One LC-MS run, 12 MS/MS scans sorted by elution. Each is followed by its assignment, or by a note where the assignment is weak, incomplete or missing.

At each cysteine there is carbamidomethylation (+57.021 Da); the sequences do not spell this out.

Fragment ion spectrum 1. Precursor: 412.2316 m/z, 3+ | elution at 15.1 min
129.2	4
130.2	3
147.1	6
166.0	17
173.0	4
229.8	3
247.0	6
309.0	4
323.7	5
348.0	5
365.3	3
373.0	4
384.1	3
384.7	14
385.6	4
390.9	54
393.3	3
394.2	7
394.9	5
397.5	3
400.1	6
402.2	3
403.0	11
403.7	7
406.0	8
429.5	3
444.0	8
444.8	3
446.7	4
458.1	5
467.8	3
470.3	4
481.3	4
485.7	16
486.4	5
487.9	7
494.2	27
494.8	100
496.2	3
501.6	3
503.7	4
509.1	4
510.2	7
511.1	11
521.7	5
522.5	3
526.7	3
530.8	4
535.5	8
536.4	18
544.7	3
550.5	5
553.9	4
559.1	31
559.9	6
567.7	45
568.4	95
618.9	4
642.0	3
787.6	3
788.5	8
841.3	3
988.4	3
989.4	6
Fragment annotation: 147.1 y(1), 788.5 y(7), 444.0 y(8)++, 988.4 y(9), 494.8 y(9)++, 568.4 y(10)++, 247.0 b(2), 348.0 b(3), 989.4 b(9), 544.7 b(10)++, 485.7 y(9)-H2O++
Leading candidate: VM[Oxidation]TVGDKQ[Deamidated]LVK - 0.95
Bonds covered: 6 of 10

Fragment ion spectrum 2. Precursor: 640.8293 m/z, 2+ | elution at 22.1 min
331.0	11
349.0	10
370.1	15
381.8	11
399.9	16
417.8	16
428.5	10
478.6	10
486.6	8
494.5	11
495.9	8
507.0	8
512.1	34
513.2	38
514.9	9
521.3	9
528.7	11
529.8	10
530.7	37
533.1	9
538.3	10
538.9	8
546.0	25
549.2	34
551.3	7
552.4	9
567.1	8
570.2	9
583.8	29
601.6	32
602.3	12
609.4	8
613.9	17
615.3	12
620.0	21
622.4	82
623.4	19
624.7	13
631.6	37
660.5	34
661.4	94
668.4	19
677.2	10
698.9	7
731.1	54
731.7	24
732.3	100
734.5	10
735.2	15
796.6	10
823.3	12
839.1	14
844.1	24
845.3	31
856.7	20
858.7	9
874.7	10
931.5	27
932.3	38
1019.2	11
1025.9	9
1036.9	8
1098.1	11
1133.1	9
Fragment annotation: 546.0 y(5), 661.4 y(6), 732.3 y(7), 845.3 y(8), 932.3 y(9), 538.9 y(11)++, 349.0 b(4), 549.2 b(6), 620.0 b(7), 735.2 b(8), 370.1 y(3)-H2O, 602.3 b(7)-H2O, 331.0 b(4)-H2O or y(6)++, 631.6 p-H2O++
Leading candidate: FGGSSLAN[Deamidated]GTQLK - 0.98
Bonds covered: 6 of 12

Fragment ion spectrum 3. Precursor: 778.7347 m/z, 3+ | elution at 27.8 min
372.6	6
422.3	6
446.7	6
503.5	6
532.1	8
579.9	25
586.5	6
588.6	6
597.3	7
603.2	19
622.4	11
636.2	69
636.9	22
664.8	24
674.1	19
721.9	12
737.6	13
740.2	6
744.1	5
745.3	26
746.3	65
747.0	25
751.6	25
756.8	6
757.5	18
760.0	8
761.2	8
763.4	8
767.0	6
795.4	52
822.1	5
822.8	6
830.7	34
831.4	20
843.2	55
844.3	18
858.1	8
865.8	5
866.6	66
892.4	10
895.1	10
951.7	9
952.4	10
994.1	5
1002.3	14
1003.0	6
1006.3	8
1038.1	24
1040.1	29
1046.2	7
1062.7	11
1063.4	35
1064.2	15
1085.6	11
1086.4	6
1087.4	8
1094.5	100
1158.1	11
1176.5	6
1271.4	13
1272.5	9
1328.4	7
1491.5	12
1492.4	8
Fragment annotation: 603.2 y(6), 674.1 y(7), 745.3 y(8), 892.4 y(9), 446.7 y(9)++, 1006.3 y(10), 1063.4 y(11), 532.1 y(11)++, 1176.5 y(12), 588.6 y(12)++, 1040.1 y(20)++, 1087.4 b(9), 1271.4 b(11), 636.2 b(11)++, 1328.4 b(12), 664.8 b(12)++, 721.9 b(13)++, 795.4 b(14)++, 830.7 b(15)++, 866.6 b(16)++, 895.1 b(17)++, 952.4 b(18)++, 1002.3 b(19)++, 1038.1 b(20)++, 1094.5 b(21)++, 1085.6 b(21)-H2O++, 579.9 b(10)++ or y(12)-H2O++, 1064.2 y(11) 13C, 1272.5 b(11) 13C
Leading candidate: RVPPM[Dioxidation]FVPMAIGNM[Oxidation]AAGNTAIK - 0.55 / RVPPMFVPM[Dioxidation]AIGNM[Oxidation]AAGNTAIK - 0.30 / something unlisted - 0.15
These differ only in where the modification sits.

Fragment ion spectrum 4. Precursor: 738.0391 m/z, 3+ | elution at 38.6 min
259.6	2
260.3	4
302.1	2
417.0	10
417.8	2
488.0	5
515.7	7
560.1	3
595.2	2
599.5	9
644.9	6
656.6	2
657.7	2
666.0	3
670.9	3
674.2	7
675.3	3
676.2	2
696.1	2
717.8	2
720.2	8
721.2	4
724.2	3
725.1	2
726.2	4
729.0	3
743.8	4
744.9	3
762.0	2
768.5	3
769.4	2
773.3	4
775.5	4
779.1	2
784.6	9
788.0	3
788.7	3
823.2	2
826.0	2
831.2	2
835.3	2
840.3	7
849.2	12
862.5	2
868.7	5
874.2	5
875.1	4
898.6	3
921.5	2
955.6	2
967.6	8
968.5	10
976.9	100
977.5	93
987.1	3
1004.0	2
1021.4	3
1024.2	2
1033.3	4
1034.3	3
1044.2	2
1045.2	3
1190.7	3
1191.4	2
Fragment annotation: 560.1 y(5), 674.2 y(6), 773.3 y(7), 1021.4 y(9), 670.9 y(12)++, 784.6 y(14)++, 849.2 y(15)++, 599.5 y(16)+++, 417.0 b(4), 987.1 b(9), 1044.2 b(10), 1191.4 b(11), 720.2 b(13)++, 976.9 b(18)++, 967.6 b(18)-H2O++, 417.8 b(4) 13C, 675.3 y(6) 13C
Leading candidate: FN[Ammonia-loss]GDVEVKDGFFTVNGKDIK - 0.70 / something unlisted - 0.30

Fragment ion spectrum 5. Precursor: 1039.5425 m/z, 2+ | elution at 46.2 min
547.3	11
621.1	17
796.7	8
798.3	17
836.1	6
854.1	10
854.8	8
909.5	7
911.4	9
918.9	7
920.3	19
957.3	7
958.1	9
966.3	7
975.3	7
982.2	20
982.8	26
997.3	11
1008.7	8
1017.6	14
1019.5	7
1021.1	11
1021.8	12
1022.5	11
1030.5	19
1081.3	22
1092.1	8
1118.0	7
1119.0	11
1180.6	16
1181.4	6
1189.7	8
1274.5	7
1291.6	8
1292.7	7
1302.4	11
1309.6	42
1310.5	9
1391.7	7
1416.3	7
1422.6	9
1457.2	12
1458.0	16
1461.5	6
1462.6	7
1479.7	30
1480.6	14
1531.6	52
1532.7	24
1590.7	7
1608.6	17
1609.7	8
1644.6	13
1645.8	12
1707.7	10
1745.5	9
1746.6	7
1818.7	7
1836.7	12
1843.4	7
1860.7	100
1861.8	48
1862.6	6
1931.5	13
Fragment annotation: 547.3 y(5), 1309.6 y(12), 1422.6 y(13), 1479.7 y(14), 1608.6 y(15), 1707.7 y(16), 1836.7 y(17), 918.9 y(17)++, 982.8 y(18)++, 920.3 b(8), 1019.5 b(9), 1189.7 b(11), 1302.4 b(12), 1531.6 b(14), 1644.6 b(15), 1745.5 b(16), 1860.7 b(17), 1291.6 y(12)-H2O, 1461.5 y(14)-H2O, 1462.6 y(14)-NH3, 1590.7 y(15)-H2O, 1818.7 y(17)-H2O, 1274.5 a(12), 1030.5 p-H2O++, 1292.7 y(12)-H2O 13C, 1310.5 y(12) 13C, 1480.6 y(14) 13C, 1532.7 b(14) 13C, 1609.7 y(15) 13C, 1645.8 b(15) 13C, 1746.6 b(16) 13C, 1861.8 b(17) 13C
Leading candidate: IQEVEGIEVVAINDLTDAK, carrying a sodium ion in place of a proton (+21.982 Da) at an undetermined site - 0.90

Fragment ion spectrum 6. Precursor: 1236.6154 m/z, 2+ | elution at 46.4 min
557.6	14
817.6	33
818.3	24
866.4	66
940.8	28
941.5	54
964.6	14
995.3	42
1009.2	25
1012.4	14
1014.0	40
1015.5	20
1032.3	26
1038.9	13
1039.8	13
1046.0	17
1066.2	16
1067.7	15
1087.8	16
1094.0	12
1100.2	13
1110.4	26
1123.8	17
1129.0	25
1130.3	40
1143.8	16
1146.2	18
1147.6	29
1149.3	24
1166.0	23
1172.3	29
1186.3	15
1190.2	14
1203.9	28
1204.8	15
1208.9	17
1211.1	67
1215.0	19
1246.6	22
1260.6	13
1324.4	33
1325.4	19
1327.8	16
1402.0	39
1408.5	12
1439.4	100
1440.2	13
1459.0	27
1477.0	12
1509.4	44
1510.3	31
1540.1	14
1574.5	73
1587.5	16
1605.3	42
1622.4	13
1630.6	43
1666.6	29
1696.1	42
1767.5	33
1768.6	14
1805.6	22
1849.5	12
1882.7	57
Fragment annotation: 866.4 y(7), 995.3 y(8), 1110.4 y(9), 1324.4 y(11), 1439.4 y(12), 1666.6 y(15), 1767.5 y(16), 1882.7 y(17), 1032.3 b(10), 1147.6 b(11), 1260.6 b(12), 1046.0 y(19)-H2O++, 1015.5 b(10)-NH3, 1587.5 b(15)-H2O, 1325.4 y(11) 13C, 1440.2 y(12) 13C, 1768.6 y(16) 13C
Leading candidate: TFNIIDTGGIDITDEPFM[Oxidation]SQIK with an M+1 precursor - 0.90
Bonds covered: 9 of 21

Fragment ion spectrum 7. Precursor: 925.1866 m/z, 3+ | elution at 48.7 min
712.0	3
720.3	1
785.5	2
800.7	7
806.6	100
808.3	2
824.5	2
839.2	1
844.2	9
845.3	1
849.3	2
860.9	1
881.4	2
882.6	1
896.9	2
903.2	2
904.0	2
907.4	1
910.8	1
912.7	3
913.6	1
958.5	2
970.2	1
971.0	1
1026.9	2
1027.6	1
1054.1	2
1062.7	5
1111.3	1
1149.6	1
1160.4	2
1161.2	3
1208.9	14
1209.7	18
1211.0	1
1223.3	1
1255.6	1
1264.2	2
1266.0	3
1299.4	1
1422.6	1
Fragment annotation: no assignments
Leading candidate: no confident match

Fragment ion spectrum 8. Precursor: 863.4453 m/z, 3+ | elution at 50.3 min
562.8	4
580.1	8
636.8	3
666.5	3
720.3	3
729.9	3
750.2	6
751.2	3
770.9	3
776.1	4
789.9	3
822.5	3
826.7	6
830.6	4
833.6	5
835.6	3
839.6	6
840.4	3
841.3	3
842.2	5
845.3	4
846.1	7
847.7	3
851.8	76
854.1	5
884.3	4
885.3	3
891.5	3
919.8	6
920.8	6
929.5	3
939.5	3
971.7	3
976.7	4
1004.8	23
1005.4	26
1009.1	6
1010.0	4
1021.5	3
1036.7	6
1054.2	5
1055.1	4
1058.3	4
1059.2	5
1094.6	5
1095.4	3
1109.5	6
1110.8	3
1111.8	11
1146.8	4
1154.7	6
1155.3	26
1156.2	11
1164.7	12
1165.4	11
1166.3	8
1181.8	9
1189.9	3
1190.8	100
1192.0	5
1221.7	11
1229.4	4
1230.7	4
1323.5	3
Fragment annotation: 1094.6 y(9), 1165.4 y(10), 1323.5 y(12), 919.8 y(17)++, 1004.8 y(19)++, 1111.8 y(21)++, 1155.3 y(22)++, 1190.8 y(23)++, 580.1 b(6), 750.2 b(8), 1164.7 b(23)++, 1221.7 b(24)++, 1181.8 y(23)-H2O++ or y(23)-NH3++, 751.2 b(8) 13C, 1095.4 y(9) 13C, 1166.3 y(10) 13C
Leading candidate: AHASNVGIASN[Deamidated]LESAAGFLMEKEIK - 0.60 / AHASN[Deamidated]VGIASNLESAAGFLMEKEIK - 0.20 / something unlisted - 0.20
These differ only in where the modification sits.

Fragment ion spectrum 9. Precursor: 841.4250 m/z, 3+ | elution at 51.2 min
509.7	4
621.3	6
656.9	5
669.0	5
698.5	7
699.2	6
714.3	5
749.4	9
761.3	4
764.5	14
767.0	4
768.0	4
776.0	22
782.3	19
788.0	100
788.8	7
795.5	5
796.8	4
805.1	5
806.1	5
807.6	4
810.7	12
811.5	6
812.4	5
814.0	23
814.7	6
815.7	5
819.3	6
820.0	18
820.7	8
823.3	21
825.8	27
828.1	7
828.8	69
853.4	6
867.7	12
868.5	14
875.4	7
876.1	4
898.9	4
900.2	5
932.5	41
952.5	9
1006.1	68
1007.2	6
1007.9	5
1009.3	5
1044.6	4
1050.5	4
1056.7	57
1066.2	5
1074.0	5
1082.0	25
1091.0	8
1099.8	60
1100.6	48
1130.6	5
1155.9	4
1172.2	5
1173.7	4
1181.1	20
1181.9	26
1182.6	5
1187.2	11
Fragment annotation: 810.7 y(14)++, 932.5 y(16)++, 1006.1 y(17)++, 1056.7 y(18)++, 1099.8 y(19)++, 1181.9 y(20)++, 788.0 y(20)+++, 867.7 b(15)++
Leading candidate: SAYSTFNEVDLVLFM[Oxidation]VNAAEKR with an M+2 precursor - 0.90
Bonds covered: 7 of 21

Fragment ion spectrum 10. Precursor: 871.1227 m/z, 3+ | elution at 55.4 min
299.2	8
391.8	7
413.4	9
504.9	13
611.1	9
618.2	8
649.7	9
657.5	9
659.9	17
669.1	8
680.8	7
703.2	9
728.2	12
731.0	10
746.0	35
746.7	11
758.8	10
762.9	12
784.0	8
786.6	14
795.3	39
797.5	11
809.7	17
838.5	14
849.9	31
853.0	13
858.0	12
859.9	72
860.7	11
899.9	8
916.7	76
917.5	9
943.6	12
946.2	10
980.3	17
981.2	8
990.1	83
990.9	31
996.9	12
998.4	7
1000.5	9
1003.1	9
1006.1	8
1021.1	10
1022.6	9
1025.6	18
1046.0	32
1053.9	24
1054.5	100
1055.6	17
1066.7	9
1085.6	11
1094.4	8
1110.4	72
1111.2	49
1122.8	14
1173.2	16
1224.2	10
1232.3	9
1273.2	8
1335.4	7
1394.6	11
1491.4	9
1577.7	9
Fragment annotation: 746.0 y(12)++, 795.3 y(13)++, 859.9 y(14)++, 916.7 y(15)++, 990.1 y(16)++, 1054.5 y(17)++, 703.2 y(17)+++, 1110.4 y(18)++, 784.0 y(19)+++, 1232.3 y(21)++, 998.4 y(8)-H2O, 786.6 y(13)-H2O++
Leading candidate: FGGEIQFIEVPFTEIQEEIKEK with an M+1 precursor - 0.85 / something unlisted - 0.15
Bonds covered: 9 of 21

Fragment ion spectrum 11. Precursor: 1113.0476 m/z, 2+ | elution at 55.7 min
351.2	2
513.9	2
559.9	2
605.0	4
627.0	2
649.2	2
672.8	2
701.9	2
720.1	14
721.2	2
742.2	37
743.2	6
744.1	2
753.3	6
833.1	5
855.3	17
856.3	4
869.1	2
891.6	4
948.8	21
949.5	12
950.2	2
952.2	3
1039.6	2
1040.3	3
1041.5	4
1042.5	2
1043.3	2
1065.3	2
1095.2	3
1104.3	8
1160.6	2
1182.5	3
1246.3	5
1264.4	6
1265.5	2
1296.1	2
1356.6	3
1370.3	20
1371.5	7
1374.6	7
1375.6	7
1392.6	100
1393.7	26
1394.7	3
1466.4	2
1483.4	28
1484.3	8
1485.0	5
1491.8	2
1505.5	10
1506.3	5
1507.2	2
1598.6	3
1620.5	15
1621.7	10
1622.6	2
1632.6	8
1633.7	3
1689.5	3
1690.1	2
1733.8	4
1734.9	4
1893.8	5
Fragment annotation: 1370.3 y(12), 1483.4 y(13), 1598.6 y(14), 513.9 b(5), 627.0 b(6), 742.2 b(7), 855.3 b(8), 952.2 b(9), 1065.3 b(10), 1356.6 b(12), 1632.6 b(14), 1893.8 b(17), 743.2 b(7) 13C, 1371.5 y(12) 13C, 1484.3 y(13) 13C, 1633.7 b(14) 13C
Leading candidate: AAADYLDIPLYQYLGGFNAK with a sodium ion in place of a proton (+21.982 Da); the site is not settled - 0.90

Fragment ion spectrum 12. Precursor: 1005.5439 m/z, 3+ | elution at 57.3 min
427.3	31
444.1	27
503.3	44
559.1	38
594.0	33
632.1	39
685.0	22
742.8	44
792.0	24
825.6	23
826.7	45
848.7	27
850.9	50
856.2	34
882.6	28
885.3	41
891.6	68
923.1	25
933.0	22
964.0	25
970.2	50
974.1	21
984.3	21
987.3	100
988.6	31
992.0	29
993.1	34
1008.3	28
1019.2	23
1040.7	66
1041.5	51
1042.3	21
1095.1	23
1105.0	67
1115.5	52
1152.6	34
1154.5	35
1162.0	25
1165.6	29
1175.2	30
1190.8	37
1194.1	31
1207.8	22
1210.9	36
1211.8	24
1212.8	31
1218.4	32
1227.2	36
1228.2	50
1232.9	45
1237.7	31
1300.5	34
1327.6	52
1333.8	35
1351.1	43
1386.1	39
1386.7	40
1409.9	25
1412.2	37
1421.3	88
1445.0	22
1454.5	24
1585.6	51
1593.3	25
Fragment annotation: 503.3 y(5), 882.6 y(18)++, 987.3 y(20)++, 1227.2 y(25)++, 933.0 b(19)++, 1228.2 b(24)++, 1327.6 b(27)++
Leading candidate: FTVLTPVGLLPIAVSGADIDALM[Dioxidation]QGAADAR - 0.40 / something unlisted - 0.60

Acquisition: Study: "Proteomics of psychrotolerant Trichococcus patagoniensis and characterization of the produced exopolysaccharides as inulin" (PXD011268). Sample species: Trichococcus patagoniensis. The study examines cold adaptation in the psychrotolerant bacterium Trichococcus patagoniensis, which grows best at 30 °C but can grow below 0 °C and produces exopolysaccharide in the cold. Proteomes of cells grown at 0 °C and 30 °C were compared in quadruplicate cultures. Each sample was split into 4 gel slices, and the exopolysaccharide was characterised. Sample conditions: strain: DSM 18806T; material: cells; treatment: growth at 0 °C; extract: French press lysate, in-gel tryptic digest; fraction: gel slice c. Digest: trypsin. Fragmentation: CID; instrument: LTQ Orbitrap. Fragment masses are of low resolution, good to about 0.5 m/z.